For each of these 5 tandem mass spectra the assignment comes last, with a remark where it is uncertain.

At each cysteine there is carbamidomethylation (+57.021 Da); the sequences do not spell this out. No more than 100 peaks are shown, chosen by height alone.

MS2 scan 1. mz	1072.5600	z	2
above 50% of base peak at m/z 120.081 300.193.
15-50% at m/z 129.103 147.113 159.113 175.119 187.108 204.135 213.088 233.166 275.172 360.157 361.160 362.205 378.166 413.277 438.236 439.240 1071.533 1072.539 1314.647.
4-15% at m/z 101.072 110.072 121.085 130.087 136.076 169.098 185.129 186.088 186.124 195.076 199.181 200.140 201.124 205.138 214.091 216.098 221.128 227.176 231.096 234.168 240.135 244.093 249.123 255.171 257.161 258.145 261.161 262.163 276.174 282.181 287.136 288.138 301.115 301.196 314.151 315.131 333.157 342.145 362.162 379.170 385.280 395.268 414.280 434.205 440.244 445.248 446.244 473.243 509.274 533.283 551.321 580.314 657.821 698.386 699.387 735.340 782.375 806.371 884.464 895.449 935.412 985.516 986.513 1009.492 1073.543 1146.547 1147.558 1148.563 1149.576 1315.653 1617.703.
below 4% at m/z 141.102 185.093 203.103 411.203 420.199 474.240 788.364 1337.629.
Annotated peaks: 147.113 y1; 275.172 y2; 362.205 y3; 509.274 y4; 580.314 y5; 782.375 y7; 895.449 y8; 1009.492 y9; 1146.547 y10; 1314.647 y12; 657.821 y12 2+; 187.108 b2; 300.193 b3; 413.277 b4; 129.103 y1-H2O; 130.087 y1-NH3; 257.161 y2-H2O; 258.145 y2-NH3; 169.098 b2-H2O; 282.181 b3-H2O; 395.268 b4-H2O; 159.113 a2; 385.280 a4; 185.093 internal DP-CO; 199.181 internal LL-CO; 201.124 internal IS; 213.088 internal DP; 216.098 internal SQ; 227.176 internal LL; 420.199 internal PAHN; 434.205 internal AFSQ; 533.283 internal PAHNL; 101.072 Q immonium; 110.072 H immonium; 120.081 F immonium; 121.085 F immonium M+1; 214.091 internal DP M+1; 276.174 y2 M+1; 301.196 b3 M+1; 414.280 b4 M+1; 1147.558 y10 M+1; 1148.563 y10 M+2; 1149.576 y10 M+3; 1315.653 y12 M+1
Putative peptide: SVLLISTDPAHNLSDAFSQK via the M+1 peak, very high

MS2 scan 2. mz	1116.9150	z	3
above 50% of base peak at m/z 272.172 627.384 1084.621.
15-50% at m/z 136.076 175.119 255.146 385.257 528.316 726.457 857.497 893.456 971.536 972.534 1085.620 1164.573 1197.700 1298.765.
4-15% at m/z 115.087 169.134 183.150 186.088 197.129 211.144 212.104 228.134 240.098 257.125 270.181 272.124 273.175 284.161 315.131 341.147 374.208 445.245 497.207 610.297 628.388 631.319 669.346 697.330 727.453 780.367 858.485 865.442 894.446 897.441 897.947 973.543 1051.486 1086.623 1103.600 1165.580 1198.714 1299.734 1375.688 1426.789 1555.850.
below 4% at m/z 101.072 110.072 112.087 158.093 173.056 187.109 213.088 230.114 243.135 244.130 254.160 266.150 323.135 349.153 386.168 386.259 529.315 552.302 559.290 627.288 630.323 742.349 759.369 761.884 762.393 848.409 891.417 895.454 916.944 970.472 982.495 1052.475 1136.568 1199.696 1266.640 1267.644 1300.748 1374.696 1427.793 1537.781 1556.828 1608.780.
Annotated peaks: 175.119 y1; 272.172 y2; 385.257 y3; 528.316 y4; 627.384 y5; 726.457 y6; 857.497 y7; 971.536 y8; 1084.621 y9; 1197.700 y10; 1298.765 y11; 1555.850 y13; 173.056 b2; 272.124 b3; 1051.486 b10; 1164.573 b11; 631.319 b12 2+; 1374.696 b13; 1537.781 b14; 897.441 b17 2+; 158.093 y1-NH3; 254.160 y2-H2O; 255.146 y2-NH3; 244.130 a3; 1136.568 a11; 169.134 internal VP-CO; 183.150 internal IP-CO; 186.088 internal AN; 187.109 internal VS; 197.129 internal VP; 211.144 internal IP; 212.104 internal QT-H2O; 228.134 internal LN; 230.114 internal QT; 243.135 internal VE(+14.02); 257.125 internal ANA; 266.150 internal PVS-H2O; 284.161 internal PVS; 315.131 internal NAE; 349.153 internal YAN; 374.208 internal PLY; 386.168 internal ANAE; 445.245 internal PLYA; 559.290 internal PLYAN; 610.297 internal PFHDI; 630.323 internal PLYANA; 101.072 Q immonium; 110.072 H immonium; 112.087 R-NH3 immonium; 136.076 Y immonium; 273.175 y2 M+1; 386.259 y3 M+1; 529.315 y4 M+1; 628.388 y5 M+1; 897.947 b17 2+ M+1; 972.534 y8 M+1; 973.543 y8 M+2; 1085.620 y9 M+1; 1086.623 y9 M+2; 1165.580 b11 M+1
Putative peptide: DGVPVSPFHDIPLYANAEQTILNMVVE(+14.02)IPR, high

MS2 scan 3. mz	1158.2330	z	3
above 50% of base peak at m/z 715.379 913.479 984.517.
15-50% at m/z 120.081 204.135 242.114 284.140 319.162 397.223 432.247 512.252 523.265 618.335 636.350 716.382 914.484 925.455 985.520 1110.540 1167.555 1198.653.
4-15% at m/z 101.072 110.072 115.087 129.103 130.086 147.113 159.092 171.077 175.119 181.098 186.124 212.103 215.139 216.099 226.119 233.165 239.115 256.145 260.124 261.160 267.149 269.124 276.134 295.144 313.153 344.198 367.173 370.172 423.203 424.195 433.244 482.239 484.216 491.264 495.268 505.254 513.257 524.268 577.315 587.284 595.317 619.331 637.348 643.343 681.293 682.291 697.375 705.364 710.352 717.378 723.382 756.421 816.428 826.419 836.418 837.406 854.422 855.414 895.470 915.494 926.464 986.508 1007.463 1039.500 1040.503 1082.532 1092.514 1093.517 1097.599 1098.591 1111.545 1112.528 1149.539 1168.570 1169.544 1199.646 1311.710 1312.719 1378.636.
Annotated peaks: 147.113 y1; 204.135 y2; 319.162 y3; 432.247 y4; 715.379 y6; 816.428 y7; 913.479 y8; 984.517 y9; 1097.599 y10; 1198.653 y11; 239.115 b2; 367.173 b4; 424.195 b5; 523.265 b6; 636.350 b7; 723.382 b8; 854.422 b9; 925.455 b10; 1039.500 b11; 1110.540 b12; 1167.555 b13; 1007.463 b21 2+; 129.103 y1-H2O; 130.086 y1-NH3; 186.124 y2-H2O; 697.375 y6-H2O; 895.470 y8-H2O; 505.254 b6-H2O; 705.364 b8-H2O; 836.418 b9-H2O; 1093.517 b12-NH3; 1149.539 b13-H2O; 495.268 a6; 212.103 internal PN; 215.139 internal IT; 216.099 internal NT; 226.119 internal AGP; 233.165 internal FI-CO; 256.145 internal PW-CO; 261.160 internal FI; 267.149 internal FF-CO; 269.124 internal GPN; 276.134 internal QF; 284.140 internal PW; 295.144 internal FF; 313.153 internal PNT; 370.172 internal GPNT; 397.223 internal PWL; 423.203 internal QFF; 482.239 internal PTPW; 512.252 internal PWLD; 710.352 internal PTPWLD; 101.072 Q immonium; 110.072 H immonium; 120.081 F immonium; 159.092 W immonium; 513.257 internal PWLD M+1; 524.268 b6 M+1; 637.348 b7 M+1; 716.382 y6 M+1; 914.484 y8 M+1; 915.494 y8 M+2; 926.464 b10 M+1; 985.520 y9 M+1; 1040.503 b11 M+1; 1111.545 b12 M+1; 1199.646 y11 M+1
Putative peptide: HTGAGVLSMANAGPNTN(+0.98)GSQFFITLAPTPWLDGK via the M+1 peak, moderate or HTGAGVLSMANAGPN(+0.98)TNGSQFFITLAPTPWLDGK via the M+1 peak, very low

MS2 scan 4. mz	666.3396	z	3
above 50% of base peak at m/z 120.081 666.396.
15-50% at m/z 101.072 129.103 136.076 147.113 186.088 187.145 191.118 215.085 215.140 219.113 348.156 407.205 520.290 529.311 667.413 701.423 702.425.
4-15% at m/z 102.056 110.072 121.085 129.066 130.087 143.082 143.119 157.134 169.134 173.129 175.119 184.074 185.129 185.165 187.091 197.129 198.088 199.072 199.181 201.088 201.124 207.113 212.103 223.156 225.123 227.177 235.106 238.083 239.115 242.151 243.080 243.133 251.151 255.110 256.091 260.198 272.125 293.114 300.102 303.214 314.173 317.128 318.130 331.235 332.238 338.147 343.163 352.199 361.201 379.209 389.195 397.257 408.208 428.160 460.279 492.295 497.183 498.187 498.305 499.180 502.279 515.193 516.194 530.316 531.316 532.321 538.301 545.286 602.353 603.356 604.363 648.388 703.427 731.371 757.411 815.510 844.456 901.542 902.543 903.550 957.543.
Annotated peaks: 175.119 y1; 303.214 y2; 529.311 y4; 731.371 y6; 844.456 y7; 957.543 y8; 219.113 b2; 348.156 b3; 191.118 a2; 314.173 internal AEI; 101.072 Q immonium; 102.056 E immonium; 120.081 F immonium; 136.076 Y immonium; 121.085 F immonium M+1; 530.316 y4 M+1
Putative peptide: FAEIQSAYEILSDPEKR via the M+1 peak, very high

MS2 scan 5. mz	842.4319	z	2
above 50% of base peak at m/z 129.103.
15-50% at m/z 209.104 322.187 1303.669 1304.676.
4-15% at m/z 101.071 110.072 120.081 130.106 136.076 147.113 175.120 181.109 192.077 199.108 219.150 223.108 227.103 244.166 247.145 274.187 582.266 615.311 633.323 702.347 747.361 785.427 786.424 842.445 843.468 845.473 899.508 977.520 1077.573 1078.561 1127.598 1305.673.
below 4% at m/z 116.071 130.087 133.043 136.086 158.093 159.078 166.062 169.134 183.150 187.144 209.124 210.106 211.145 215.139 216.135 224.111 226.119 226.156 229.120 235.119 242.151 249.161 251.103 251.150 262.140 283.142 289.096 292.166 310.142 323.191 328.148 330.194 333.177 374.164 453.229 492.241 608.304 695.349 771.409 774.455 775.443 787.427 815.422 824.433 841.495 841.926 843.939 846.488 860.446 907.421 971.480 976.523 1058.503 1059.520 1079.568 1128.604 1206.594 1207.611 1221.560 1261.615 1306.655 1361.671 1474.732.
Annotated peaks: 147.113 y1; 262.140 y2; 333.177 y3; 633.323 y7; 747.361 y8; 860.446 y9; 1361.671 y13; 1474.732 y14; 209.104 b2; 322.187 b3; 453.229 b4; 582.266 b5; 695.349 b6; 129.103 y1-H2O; 130.087 y1-NH3; 615.311 y7-H2O; 971.480 y10-NH3; 702.347 b14-H2O 2+; 181.109 a2; 841.926 precursor 2+; 101.071 Q immonium; 110.072 H immonium; 130.106 y1-H2O M+1; 210.106 b2 M+1; 323.191 b3 M+1
Putative peptide: AHLMEIQINGGSVADK via the M+1 peak, very high

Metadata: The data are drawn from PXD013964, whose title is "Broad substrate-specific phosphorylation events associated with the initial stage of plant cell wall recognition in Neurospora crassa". Sampled organism(s): Neurospora crassa. Recorded for this sample: strain: FGSC 2489; genotype: wild type; medium: Vogel's salts, pre-grown on 2% sucrose; treatment: cellobiose; dose: 0.5%; time: 2 minute. Enzyme used for proteolysis: trypsin. Instrument for these spectra: Q Exactive.